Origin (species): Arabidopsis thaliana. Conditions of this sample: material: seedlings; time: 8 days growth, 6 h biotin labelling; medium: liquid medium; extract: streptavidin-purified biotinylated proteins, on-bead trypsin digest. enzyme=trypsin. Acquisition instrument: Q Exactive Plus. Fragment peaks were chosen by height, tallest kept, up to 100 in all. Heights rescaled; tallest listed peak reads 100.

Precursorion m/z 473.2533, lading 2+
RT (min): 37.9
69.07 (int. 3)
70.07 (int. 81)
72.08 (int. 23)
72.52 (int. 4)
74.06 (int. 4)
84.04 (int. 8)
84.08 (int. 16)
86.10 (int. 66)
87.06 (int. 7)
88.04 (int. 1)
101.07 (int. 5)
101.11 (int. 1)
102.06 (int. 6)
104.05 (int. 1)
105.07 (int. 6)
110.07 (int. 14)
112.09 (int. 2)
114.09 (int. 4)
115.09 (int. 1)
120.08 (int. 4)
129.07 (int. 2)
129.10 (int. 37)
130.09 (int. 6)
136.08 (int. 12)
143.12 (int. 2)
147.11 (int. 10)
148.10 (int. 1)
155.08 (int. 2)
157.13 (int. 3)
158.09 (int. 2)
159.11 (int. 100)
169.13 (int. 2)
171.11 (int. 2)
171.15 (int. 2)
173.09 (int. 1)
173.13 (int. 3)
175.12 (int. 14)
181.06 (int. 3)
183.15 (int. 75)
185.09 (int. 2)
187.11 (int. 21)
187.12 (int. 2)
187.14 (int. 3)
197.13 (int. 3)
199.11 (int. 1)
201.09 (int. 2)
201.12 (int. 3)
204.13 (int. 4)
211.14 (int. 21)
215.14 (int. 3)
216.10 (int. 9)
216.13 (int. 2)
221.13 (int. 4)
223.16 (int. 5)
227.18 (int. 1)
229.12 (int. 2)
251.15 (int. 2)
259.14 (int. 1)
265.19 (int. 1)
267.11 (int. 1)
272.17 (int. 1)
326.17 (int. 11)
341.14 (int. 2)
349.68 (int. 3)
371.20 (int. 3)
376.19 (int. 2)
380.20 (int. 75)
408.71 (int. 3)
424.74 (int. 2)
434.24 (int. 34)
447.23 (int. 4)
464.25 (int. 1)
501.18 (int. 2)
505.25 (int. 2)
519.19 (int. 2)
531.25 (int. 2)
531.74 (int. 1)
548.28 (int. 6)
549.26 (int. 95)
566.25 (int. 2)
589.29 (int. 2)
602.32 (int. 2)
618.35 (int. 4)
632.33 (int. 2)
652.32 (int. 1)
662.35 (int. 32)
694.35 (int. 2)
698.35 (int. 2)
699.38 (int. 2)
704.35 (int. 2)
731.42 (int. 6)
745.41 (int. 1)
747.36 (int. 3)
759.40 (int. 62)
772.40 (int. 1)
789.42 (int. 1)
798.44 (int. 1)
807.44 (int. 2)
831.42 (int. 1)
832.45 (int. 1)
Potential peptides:
  SVPIN[+0.9840]GTTR | confident
Chemical formula: C39H68N12O15
Share of listed intensity explained: 73%
Bond coverage: 5 of 8
Measured neutral mass: 944.492 Da
Order taken from the database: S1-V2, G6-T8
Fragment ions: 175.12: y1, 434.24: y4, 549.26: y5, 662.35: y6, 759.40: y7, 380.20: y7++, 187.11: b2, 158.09: y1-NH3, 259.14: y2-NH3, 531.25: y5-H2O, 371.20: y7-H2O++, 652.32: b7-H2O, 159.11: a2, 464.25: p-H2O++, 169.13: int. VP-CO, 183.15: int. PI-CO, 197.13: int. VP, 201.12: int. IN[+0.9840]-CO, 211.14: int. PI, 229.12: int. IN[+0.9840], 326.17: int. PIN[+0.9840], 70.07: Imm-P, 72.08: Imm-V, 74.06: Imm-T, 86.10: Imm-L/I, 112.09: Imm-R-NH3